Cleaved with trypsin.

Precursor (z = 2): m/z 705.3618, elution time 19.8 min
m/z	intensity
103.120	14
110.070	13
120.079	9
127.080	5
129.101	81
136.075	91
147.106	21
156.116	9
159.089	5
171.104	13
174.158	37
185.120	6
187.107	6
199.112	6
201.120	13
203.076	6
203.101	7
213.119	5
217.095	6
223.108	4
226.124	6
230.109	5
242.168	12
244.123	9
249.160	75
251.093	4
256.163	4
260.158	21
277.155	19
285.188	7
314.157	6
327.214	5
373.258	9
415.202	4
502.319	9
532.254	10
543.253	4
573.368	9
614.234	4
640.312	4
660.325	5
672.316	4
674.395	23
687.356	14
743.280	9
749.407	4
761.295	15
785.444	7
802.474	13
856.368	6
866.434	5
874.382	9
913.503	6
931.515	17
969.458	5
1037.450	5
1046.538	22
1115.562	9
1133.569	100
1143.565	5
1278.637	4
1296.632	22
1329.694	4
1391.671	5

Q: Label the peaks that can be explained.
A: y10 = 1133.569; Y immonium = 136.075; a2 = 249.160; y6 = 674.395; y9 = 1046.538; y11 = 1296.632; b2 = 277.155; y8 = 931.515; y7 = 802.474; y5 = 573.368; y4 = 502.319; y10-H2O = 1115.562; y7-NH3 = 785.444; y8-H2O = 913.503; b9 = 1037.450; y11-H2O = 1278.637; y11-NH3^2+ = 640.312

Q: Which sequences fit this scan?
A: IYSDEQTAEIIK
Probability: 99%

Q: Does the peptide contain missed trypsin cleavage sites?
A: It has none.

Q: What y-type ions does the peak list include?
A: y4, y5, y6, y7, y8, y9, y10 and y11.